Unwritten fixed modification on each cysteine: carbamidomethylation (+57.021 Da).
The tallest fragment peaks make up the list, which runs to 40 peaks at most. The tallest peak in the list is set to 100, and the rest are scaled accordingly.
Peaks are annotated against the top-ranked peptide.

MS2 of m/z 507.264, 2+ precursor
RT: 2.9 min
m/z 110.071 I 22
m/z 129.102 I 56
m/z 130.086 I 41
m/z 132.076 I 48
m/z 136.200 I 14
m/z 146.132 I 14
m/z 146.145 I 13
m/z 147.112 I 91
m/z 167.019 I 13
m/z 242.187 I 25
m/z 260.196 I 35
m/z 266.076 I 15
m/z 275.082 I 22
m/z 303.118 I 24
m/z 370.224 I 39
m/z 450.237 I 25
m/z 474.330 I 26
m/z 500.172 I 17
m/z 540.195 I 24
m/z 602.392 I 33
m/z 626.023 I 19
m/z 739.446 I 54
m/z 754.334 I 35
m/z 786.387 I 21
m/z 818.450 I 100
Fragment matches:
y1 +K	147.112
y2 +L	260.196
y4 +TL	474.330
y5 +Q	602.392
y6 +H	739.446
y6^2+	370.224
y7^2+ +C	450.237
b2 +NC	275.082
b4 +HQ	540.195
b6 +TL	754.334
y1-18	129.102
y1-17	130.086
y2-18	242.187
immonium H	110.071
Top hit: NCHQTLLK (99%)
Intensity explained: 64%
Precursor neutral mass: 1012.513 Da
Order taken from the database: T5-L6

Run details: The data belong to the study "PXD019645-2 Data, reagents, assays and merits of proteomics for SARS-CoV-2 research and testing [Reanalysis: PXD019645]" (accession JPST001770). The peptides come from proteins digested with trypsin. These spectra were measured on Orbitrap Fusion Lumos.